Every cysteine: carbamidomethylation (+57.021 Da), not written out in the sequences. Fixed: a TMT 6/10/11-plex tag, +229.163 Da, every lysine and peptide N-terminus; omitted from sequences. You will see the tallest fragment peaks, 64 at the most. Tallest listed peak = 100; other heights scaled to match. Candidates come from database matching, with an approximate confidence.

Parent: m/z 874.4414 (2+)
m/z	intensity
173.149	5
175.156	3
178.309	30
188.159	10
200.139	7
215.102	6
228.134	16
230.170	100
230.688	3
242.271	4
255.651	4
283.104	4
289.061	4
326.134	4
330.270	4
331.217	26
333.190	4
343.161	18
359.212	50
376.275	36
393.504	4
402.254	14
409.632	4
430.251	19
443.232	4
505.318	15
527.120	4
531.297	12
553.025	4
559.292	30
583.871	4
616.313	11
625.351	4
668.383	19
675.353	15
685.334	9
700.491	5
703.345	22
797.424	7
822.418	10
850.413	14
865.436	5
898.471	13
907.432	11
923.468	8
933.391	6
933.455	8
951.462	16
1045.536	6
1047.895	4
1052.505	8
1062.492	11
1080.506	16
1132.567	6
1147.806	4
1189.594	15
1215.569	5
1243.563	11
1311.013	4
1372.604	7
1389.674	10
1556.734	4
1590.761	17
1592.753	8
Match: EAEGSFTEYEK
Est. probability: 99%
Other candidates: n/a
Mass error: -2.0 ppm
Cleavages seen: 10 of 10
Species: Mus musculus
Residues the ladder does not order: none
Assigned peaks: intact tag (230.170) | a1 (331.217) | b1 (359.212) | y1 (376.275) | a2 (402.254) | b2 (430.251) | y2 (505.318) | a3 (531.297) | b3 (559.292) | b4 (616.313) | y3 (668.383) | a5 (675.353) | b5-H2O (685.334) | b5 (703.345) | y4 (797.424) | a6 (822.418) | b6 (850.413) | precursor-H2O++ (865.436) | y5 (898.471) | a7 (923.468) | b7-H2O (933.455) | b7 (951.462) | y6 (1045.536) | a8 (1052.505) | b8-H2O (1062.492) | b8 (1080.506) | y7 (1132.567) | y8 (1189.594) | a9 (1215.569) | b9 (1243.563) | b10 (1372.604) | y10 (1389.674)

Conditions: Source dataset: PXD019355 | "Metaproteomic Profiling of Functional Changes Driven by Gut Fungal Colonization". Sample organism: Mus musculus. Sample details: material: jejunal tissue. Proteins were cut into peptides with trypsin. How were the spectra acquired? On Orbitrap Fusion Lumos, using HCD.